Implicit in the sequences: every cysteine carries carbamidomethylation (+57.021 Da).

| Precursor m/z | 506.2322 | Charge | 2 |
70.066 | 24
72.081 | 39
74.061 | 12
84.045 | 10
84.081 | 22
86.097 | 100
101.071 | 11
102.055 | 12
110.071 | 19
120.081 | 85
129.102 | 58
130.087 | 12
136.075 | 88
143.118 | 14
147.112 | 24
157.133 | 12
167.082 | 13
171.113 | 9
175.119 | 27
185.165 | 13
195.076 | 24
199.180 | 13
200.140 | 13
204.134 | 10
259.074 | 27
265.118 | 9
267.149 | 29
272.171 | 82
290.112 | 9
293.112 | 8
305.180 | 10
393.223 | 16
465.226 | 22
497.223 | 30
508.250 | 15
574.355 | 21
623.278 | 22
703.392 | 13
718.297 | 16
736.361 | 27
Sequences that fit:
#1 QM[+15.9949]LDDFAR, near certain
Elemental formula: C42H66N12O15S
Calculated mass: 1010.4491 Da
Error: +0.7 ppm
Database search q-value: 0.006
Neutral mass: 1010.450 Da
What each peak is:
70.066 | 24 ?
72.081 | 39 ?
74.061 | 12 ?
84.045 | 10 immonium Q-NH3
84.081 | 22 ?
86.097 | 100 immonium L/I
101.071 | 11 a1+
102.055 | 12 ?
110.071 | 19 ?
120.081 | 85 immonium F
129.102 | 58 ?
130.087 | 12 ?
136.075 | 88 ?
143.118 | 14 ?
147.112 | 24 ?
157.133 | 12 ?
167.082 | 13 ?
171.113 | 9 ?
175.119 | 27 y1+
185.165 | 13 ?
195.076 | 24 ?
199.180 | 13 ?
200.140 | 13 ?
204.134 | 10 ?
259.074 | 27 b2-NH3+
265.118 | 9 ?
267.149 | 29 ?
272.171 | 82 ?
290.112 | 9 ?
293.112 | 8 ?
305.180 | 10 ?
393.223 | 16 y3+
465.226 | 22 ?
497.223 | 30 parent-H2O++
508.250 | 15 y4+
574.355 | 21 ?
623.278 | 22 y5+
703.392 | 13 ?
718.297 | 16 ?
736.361 | 27 y6+

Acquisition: Protease: trypsin.